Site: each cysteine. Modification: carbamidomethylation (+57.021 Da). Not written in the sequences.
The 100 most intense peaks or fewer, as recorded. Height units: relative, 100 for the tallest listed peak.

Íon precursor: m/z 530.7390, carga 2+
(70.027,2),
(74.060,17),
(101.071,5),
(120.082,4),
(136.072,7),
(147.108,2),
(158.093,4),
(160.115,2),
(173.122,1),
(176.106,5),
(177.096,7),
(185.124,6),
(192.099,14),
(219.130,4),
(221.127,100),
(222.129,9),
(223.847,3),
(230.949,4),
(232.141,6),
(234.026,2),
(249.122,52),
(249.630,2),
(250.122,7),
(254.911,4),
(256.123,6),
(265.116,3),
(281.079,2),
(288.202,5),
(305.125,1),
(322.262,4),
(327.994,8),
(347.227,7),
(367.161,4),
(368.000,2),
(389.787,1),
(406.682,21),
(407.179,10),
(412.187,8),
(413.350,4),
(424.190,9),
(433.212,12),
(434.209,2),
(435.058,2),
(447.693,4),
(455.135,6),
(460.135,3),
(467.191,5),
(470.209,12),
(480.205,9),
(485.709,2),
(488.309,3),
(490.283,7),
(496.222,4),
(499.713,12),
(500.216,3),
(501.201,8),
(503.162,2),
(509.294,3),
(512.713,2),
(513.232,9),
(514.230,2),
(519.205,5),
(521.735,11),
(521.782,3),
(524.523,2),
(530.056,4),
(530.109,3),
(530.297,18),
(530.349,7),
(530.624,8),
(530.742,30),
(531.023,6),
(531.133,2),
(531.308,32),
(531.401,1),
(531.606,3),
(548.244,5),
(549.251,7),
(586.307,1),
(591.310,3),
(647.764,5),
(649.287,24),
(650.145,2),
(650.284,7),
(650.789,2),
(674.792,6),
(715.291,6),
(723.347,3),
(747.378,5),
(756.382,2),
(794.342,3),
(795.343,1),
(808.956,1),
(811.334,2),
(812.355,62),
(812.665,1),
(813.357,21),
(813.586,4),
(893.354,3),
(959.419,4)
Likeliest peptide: TFYTDSNGR
Probability correct: 99%
Mods: none
Elemental formula: C45H65N13O17
Precursor error: +1.2 ppm
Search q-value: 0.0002
Peaks accounted for: a1 (74.060); F immonium (120.082); y1-17 (158.093); a2 (221.127); a2 isotope (222.129); y2 (232.141); b2 (249.122); int. YT (265.116); y7^2+ (406.682); b3 (412.187); y4 (433.212); y8^2+ (480.205); b4 (513.232); precursor-18^2+ (521.735); y5 (548.244); y6 (649.287); b6 (715.291); y7-18 (794.342); y7-18 isotope (795.343); b7-18 (811.334); y7 (812.355); y7 isotope (813.357); y8 (959.419)

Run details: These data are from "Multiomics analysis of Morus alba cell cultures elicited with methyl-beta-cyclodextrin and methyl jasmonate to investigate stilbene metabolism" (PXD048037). The specimen is from Morus alba. Experimental condition: material: suspension culture cells; extract: total protein, phenol extraction, tryptic digest. Protein digestion was performed with trypsin. How were the spectra acquired? On 6550 iFunnel Q-TOF LC/MS, using CID.